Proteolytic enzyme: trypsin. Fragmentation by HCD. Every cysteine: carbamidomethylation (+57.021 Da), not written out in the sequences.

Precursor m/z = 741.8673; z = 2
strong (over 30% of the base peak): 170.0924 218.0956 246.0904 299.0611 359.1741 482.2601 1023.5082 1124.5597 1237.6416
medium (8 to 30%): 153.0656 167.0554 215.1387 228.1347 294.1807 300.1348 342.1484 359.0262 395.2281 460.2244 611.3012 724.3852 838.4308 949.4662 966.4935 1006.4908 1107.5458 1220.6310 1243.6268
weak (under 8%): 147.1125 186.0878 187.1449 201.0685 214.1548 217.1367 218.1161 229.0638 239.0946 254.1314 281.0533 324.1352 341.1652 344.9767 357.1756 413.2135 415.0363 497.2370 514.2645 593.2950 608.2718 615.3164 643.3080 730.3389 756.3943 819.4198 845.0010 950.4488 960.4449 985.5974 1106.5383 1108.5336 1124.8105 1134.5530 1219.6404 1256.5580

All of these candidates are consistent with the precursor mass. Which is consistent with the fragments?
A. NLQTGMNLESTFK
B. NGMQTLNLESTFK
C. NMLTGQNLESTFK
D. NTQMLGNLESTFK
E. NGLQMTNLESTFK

C. How many b and y ions match? 9 for A, 7 for B, 14 for C, 7 for D and 8 for E.

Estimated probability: 99%
Fragment annotation: 147.1125 -> y1 | 294.1807 -> y2 | 395.2281 -> y3 | 482.2601 -> y4 | 611.3012 -> y5 | 724.3852 -> y6 | 838.4308 -> y7 | 966.4935 -> y8 | 1023.5082 -> y9 | 1124.5597 -> y10 | 1237.6416 -> y11 | 246.0904 -> b2 | 359.1741 -> b3 | 460.2244 -> b4 | 593.2950 -> y5-H2O | 949.4662 -> y8-NH3 | 1006.4908 -> y9-NH3 | 1106.5383 -> y10-H2O | 1219.6404 -> y11-H2O | 229.0638 -> b2-NH3 | 341.1652 -> b3-H2O | 342.1484 -> b3-NH3 | 218.0956 -> a2 | 186.0878 -> internal GQ | 187.1449 -> internal LT-CO | 215.1387 -> internal LT | 228.1347 -> internal NL | 357.1756 -> internal NLE | 413.2135 -> internal GQNL